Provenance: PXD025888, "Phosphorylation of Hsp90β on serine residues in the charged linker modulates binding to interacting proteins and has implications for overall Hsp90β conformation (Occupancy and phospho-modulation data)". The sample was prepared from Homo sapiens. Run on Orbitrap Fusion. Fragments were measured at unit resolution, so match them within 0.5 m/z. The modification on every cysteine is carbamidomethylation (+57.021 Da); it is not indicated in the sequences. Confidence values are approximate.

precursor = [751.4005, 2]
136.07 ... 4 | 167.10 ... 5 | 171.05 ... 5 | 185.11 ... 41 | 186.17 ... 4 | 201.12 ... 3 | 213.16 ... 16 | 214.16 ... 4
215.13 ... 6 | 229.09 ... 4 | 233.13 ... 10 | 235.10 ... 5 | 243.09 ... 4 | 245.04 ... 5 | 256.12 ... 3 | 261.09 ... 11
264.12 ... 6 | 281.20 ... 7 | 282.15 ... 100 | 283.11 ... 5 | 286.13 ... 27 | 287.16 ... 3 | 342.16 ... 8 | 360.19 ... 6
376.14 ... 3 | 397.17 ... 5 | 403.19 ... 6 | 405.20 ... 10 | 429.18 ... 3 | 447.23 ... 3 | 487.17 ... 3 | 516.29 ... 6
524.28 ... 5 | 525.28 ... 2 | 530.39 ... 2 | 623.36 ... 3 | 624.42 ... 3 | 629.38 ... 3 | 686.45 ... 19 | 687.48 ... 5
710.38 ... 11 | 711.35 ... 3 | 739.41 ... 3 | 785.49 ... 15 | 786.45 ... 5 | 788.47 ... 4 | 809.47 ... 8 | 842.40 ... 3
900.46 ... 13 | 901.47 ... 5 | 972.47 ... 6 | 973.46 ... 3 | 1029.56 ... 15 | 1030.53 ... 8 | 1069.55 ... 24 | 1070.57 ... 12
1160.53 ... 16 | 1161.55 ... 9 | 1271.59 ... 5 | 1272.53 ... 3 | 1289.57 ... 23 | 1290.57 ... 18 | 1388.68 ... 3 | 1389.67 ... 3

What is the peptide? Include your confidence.
1) IVEMEDVGLLFAR[Label:13C(6)15N(4)]	0.99

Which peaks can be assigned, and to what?
167.10 [y1-H2O] | 185.11 [y1 or a2] | 213.16 [b2] | 256.12 [y2] | 342.16 [b3] | 403.19 [y3] | 516.29 [y4] | 629.38 [y5] | 686.45 [y6] | 687.48 [y6 isotope] | 785.49 [y7] | 786.45 [y7 isotope] | 900.46 [y8] | 901.47 [y8 isotope] | 1029.56 [y9] | 1030.53 [y9 isotope] | 1160.53 [y10] | 1161.55 [y10 isotope] | 1271.59 [y11-H2O] | 1289.57 [y11] | 1290.57 [y11 isotope] | 1388.68 [y12] | 1389.67 [y12 isotope]

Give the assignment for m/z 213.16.
mz=213.16; ion=b2; description=the first 2 residues (IV), charge 1+

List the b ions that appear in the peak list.
b2 and b3.